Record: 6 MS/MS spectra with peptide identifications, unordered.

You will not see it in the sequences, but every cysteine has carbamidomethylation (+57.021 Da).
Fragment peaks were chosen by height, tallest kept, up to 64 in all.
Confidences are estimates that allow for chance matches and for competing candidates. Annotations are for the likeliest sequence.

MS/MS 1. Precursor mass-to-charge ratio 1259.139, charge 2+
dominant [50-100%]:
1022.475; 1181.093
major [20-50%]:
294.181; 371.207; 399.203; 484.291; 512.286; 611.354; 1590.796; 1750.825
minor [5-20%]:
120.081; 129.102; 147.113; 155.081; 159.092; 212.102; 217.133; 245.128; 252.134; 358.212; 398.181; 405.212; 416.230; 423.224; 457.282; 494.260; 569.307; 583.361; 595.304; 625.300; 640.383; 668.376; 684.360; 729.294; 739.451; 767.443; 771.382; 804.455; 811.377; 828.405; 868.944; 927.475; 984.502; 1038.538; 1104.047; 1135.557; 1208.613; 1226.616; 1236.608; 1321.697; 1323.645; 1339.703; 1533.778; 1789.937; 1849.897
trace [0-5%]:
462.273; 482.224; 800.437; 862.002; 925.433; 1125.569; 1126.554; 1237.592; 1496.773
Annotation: y1 +K = 147.113, y2 +F = 294.181, y3 +E = 423.224, y4 +A = 494.260, y5 +M = 625.300, y6 +W = 811.377, y8 +PN = 1022.475, y9 +L = 1135.557, y10 +T = 1236.608, y11 +S = 1323.645, y13 +PL = 1533.778, y14 +G = 1590.796, y15 +C = 1750.825, y16 +V = 1849.897, y19++ +PFL = 1104.047, y21++ +PG = 1181.093, b7 = 668.376, b8 +V = 767.443, b9 +C = 927.475, b10 +G = 984.502, y3-H2O = 405.212, a2 = 129.102, a7 = 640.383, a8 = 739.451, PG internal = 155.081, PN internal = 212.102, PF-CO internal = 217.133, PF internal = 245.128, PGP internal = 252.134, PFL internal = 358.212, PNW internal = 398.181, PGPF internal = 399.203, PFLV internal = 457.282, PGPFL internal = 512.286, PGPFLV internal = 611.354, imm. F = 120.081, imm. W = 159.092
Possible sequences: {"GVPGPFLVCGPLSTLPNWMAEFK": "near certain"}
Protein match: Lymphoid-specific helicase (HELLS, Q9NRZ9)
Position in protein: 269-291

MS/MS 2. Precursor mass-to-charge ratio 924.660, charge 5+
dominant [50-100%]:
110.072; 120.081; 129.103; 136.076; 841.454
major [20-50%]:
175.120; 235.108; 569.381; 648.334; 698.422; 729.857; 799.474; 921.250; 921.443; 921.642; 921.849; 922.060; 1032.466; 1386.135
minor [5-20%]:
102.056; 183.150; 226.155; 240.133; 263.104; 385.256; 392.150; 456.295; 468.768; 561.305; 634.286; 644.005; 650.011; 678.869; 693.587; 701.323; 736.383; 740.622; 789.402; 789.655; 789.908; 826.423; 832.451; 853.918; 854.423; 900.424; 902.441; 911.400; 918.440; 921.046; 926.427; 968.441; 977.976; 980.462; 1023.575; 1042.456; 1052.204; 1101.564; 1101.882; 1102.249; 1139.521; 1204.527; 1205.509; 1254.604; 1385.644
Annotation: y1 +R = 175.120, y3 +PL = 385.256, y4 +A = 456.295, y5 +L = 569.381, y6 +E = 698.422, y7 +T = 799.474, y8++ +H = 468.768, y12++ = 678.869, y13++ +D = 736.383, y15++ +PI = 841.454, y15+++ = 561.305, y27+++ = 1052.204, b2 +DF = 263.104, b3 +E = 392.150, b5 +KN = 634.286, b7 +YN = 911.400, b9 +MY = 1205.509, y15-H2O++ = 832.451, a2 = 235.108, precursor-H2O^5 = 921.046, precursor-NH3^5 = 921.250, imm. E = 102.056, imm. H = 110.072, imm. F = 120.081, imm. Y = 136.076, precursor-NH3^5 M+1 = 921.443, precursor-NH3^5 M+2 = 921.642, precursor-NH3^5 M+3 = 921.849
Possible sequences: {"DFEKNYNMYIFPVHWQFGQLDQHPIDGYLSHTELAPLR": "very likely"}
Protein match: SPARC (SPARC, P09486)
Position in protein: 219-256

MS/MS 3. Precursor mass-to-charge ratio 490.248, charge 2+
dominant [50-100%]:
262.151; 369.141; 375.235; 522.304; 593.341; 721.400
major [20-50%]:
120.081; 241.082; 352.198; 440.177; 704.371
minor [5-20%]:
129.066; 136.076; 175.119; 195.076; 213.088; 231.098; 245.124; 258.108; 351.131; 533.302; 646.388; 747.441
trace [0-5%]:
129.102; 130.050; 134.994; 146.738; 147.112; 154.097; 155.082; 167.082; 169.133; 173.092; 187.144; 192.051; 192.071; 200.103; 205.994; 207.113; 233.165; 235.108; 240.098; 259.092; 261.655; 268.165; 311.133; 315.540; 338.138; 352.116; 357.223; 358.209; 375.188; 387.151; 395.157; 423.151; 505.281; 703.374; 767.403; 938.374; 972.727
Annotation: y1 +R = 175.119, y2 +S = 262.151, y3 +L = 375.235, y4 +F = 522.304, y4++ = 261.655, y5 +A = 593.341, y6 +Q = 721.400, b2 +EE = 259.092, b3 +Q = 387.151, y2-NH3 = 245.124, y3-H2O = 357.223, y3-NH3 = 358.209, y4-NH3 = 505.281, y6-NH3 = 704.371, y6-H2O++ = 352.198, b2-H2O = 241.082, b3-H2O = 369.141, b4-H2O = 440.177, a2 = 231.098, QA internal = 200.103, EQ-H2O internal = 240.098, EQ internal = 258.108, imm. F = 120.081
Possible sequences: {"EEQAFLSR": "near certain"}

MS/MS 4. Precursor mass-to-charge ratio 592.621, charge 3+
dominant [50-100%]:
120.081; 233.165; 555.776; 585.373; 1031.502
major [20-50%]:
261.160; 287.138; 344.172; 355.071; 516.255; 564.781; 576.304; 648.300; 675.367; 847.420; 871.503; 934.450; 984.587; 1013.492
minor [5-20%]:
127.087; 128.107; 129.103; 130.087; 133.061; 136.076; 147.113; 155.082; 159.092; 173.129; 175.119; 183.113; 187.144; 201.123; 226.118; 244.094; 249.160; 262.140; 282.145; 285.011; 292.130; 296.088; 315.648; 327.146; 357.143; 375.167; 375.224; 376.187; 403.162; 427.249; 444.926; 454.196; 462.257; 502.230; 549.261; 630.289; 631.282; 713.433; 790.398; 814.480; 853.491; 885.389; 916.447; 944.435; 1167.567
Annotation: y1 +K = 147.113, y2 +D = 262.140, y3 +L = 375.224, y4 +S = 462.257, y5 +N = 576.304, y6 +V = 675.367, y7 +D = 790.398, y8 +G = 847.420, y9 +S = 934.450, y10 +P = 1031.502, y10++ = 516.255, y11++ +P = 564.781, b2 +FL = 261.160, b3 +D = 376.187, b6 +QSG = 648.300, y1-H2O = 129.103, y1-NH3 = 130.087, y9-H2O = 916.447, y10-H2O = 1013.492, y11-H2O++ = 555.776, y12-H2O = 1167.567, b6-H2O = 630.289, a2 = 233.165, GP-CO internal = 127.087, GP internal = 155.082, SL-CO internal = 173.129, SL-H2O internal = 183.113, SL internal = 201.123, DQ internal = 244.094, PPS internal = 282.145, PSGD internal = 357.143, PPSGD internal = 454.196, imm. F = 120.081
Possible sequences: {"FLDQSGPPSGDVNSLDK": "near certain"}
Protein match: A-kinase anchor protein 13 (AKAP13, Q12802)
Position in protein: 118-134

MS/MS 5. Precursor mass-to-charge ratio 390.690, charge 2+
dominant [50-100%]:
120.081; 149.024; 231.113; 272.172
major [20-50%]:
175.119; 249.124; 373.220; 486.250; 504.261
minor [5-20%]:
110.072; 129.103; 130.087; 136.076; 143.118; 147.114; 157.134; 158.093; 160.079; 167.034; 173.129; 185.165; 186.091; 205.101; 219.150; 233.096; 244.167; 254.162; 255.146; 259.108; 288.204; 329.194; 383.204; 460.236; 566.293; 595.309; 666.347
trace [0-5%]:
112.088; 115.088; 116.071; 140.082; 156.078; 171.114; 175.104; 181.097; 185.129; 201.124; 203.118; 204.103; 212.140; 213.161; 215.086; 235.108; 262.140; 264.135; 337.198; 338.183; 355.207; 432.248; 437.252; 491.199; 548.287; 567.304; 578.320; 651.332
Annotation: y1 +R = 175.119, y2 +P = 272.172, y3 +T = 373.220, y4 +M = 504.261, y5 +F = 651.332, y1-NH3 = 158.093, y2-H2O = 254.162, y2-NH3 = 255.146, y3-H2O = 355.207, y4-H2O = 486.250, b2-H2O = 259.108, b4-H2O = 491.199, a2 = 249.124, MT-CO internal = 205.101, MT-H2O internal = 215.086, MT internal = 233.096, imm. R-NH3 = 112.088, imm. F = 120.081
Possible sequences: {"EFMTPR": "near certain"}
Protein match: Tryptophan--tRNA ligase, cytoplasmic (WARS1, P23381)
Position in protein: 459-464

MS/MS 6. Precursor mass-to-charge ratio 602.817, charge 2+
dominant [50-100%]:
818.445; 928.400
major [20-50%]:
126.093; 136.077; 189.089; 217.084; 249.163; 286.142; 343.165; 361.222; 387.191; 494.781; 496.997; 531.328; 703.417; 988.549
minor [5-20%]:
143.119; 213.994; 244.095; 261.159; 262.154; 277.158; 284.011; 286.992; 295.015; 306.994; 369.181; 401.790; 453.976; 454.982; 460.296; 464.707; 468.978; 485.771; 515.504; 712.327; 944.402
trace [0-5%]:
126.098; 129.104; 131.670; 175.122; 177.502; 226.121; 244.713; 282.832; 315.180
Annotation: y1 +R = 175.122, y2 +S = 262.154, y3 +V = 361.222, y4 +V = 460.296, y5 +A = 531.328, y7 +TA = 703.417, y8 +D = 818.445, y9 +K(ac) = 988.549, y9++ = 494.781, b2 +SE = 217.084, b3 +K(ac) = 387.191, y9-H2O++ = 485.771, b3-H2O = 369.181, a2 = 189.089, K(ac)D internal = 286.142, imm. K(ac)-NH3 = 126.093, imm. K(ac) = 143.119
Possible sequences: {"SEK(ac)DTAAVVSR": "very likely"}
Protein match: Rab11 family-interacting protein 1 (RAB11FIP1, Q6WKZ4)
Position in protein: 487-497

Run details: Sample source (organism): Homo sapiens. Proteins were subjected to digestion with trypsin. Fragmentation: HCD.